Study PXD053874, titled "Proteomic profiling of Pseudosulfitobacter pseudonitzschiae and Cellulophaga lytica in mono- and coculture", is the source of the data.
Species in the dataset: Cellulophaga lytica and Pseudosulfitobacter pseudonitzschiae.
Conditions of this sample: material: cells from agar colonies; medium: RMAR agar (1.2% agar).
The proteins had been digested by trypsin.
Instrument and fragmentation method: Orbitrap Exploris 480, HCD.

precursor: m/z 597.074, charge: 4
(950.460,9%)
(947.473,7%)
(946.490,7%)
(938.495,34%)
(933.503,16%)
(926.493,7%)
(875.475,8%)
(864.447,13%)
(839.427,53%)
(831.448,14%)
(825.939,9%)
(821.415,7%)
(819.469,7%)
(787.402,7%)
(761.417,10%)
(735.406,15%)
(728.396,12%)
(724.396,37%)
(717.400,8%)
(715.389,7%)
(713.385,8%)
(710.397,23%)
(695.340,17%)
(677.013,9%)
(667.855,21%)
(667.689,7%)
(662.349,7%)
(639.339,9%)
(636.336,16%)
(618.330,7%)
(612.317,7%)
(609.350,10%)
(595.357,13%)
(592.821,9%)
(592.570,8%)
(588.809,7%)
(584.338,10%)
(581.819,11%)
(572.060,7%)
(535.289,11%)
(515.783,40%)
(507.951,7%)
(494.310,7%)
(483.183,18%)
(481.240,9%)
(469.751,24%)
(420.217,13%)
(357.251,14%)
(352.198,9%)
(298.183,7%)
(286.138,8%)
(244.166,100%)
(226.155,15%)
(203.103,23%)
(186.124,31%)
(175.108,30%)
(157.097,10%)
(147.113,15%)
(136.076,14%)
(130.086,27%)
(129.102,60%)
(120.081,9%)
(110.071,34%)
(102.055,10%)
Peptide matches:
1. TTGKFTVEGKLDGIVDETHIPK (99%)
Chemical formula: C106H173N27O35 | Explained intensity: 79% | Backbone bonds with an ion: 16 of 21 | Protein match: Putative outer membrane protein (Celly_1932, F0RD54) | Taxon: Cellulophaga lytica
Annotation: y2 (244.166), y1-H2O (129.102), y7 (839.427), y6 (724.396), H immonium (110.071), y8 (938.495), internal GK (186.124), a2 (175.108), y1-NH3 (130.086), y8^2 (469.751), b2 (203.103), b13^2 (667.855), internal DETH (483.183), b6 (636.336), b7 (735.406), y1 (147.113), y2-H2O (226.155), y3 (357.251), b16^2 (831.448), b8 (864.447), y7^2 (420.217), y5 (595.357), y20^3 (728.396), b5 (535.289), E immonium (102.055), y14^2 (761.417), parent-NH3^4 (592.821), internal THI (352.198), F immonium (120.081), b19^3 (677.013), internal ETHI (481.240), b12^2 (639.339), y15^2 (825.939), b7-H2O (717.400), y16^2 (875.475), parent-H2O^4 (592.570), internal VEG (286.138), b6-H2O (618.330), b14-H2O^2 (715.389), y4 (494.310), y5^2 (298.183), b18^2 (946.490), y7-H2O (821.415), y14^3 (507.951), y11^2 (612.317)